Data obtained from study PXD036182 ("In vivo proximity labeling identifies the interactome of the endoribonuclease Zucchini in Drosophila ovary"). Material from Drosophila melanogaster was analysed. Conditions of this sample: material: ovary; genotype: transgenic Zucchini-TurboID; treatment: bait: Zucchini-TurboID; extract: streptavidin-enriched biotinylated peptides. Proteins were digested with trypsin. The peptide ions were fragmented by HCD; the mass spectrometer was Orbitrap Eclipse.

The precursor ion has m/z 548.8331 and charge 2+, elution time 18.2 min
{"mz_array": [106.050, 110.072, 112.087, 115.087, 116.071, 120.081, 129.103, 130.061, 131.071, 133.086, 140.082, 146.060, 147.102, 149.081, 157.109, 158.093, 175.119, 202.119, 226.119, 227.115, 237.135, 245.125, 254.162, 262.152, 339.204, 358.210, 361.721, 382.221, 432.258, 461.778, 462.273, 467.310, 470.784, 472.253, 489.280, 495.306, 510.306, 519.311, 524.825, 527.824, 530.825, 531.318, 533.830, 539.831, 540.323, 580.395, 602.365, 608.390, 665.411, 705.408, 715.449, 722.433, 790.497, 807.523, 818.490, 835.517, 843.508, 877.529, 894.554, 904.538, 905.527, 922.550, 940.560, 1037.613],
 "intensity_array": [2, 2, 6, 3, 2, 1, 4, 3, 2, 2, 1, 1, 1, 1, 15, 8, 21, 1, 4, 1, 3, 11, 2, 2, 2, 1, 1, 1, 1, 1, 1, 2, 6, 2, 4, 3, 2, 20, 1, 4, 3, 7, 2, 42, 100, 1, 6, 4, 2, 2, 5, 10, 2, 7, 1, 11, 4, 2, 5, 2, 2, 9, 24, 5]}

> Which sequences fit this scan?
  RPQILGGLSR | 99%

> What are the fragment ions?
540.323 is p-NH3^2, 539.831 is p-H2O^2, 940.560 is y9, 175.119 is y1, 157.109 is y1-H2O, 245.125 is y2-NH3, 835.517 is b8, 722.433 is b7, 922.550 is b9, 158.093 is y1-NH3, 807.523 is a8, 470.784 is y9^2, 112.087 is immonium R-NH3, 602.365 is y6, 715.449 is y7, 894.554 is a9, 489.280 is y5, 226.119 is int(PQ), 608.390 is b5, 843.508 is y8, 237.135 is b2-NH3, 495.306 is b4, 665.411 is b6, 339.204 is int(PQI), 705.408 is b7-NH3, 467.310 is a4, 905.527 is b9-NH3, 254.162 is b2, 904.538 is b9-H2O, 262.152 is y2, 472.253 is y5-NH3, 461.778 is b9^2, 580.395 is a5, 818.490 is b8-NH3, 358.210 is y3-NH3, 432.258 is y4, 361.721 is b7^2, 462.273 is y9-NH3^2, 382.221 is b3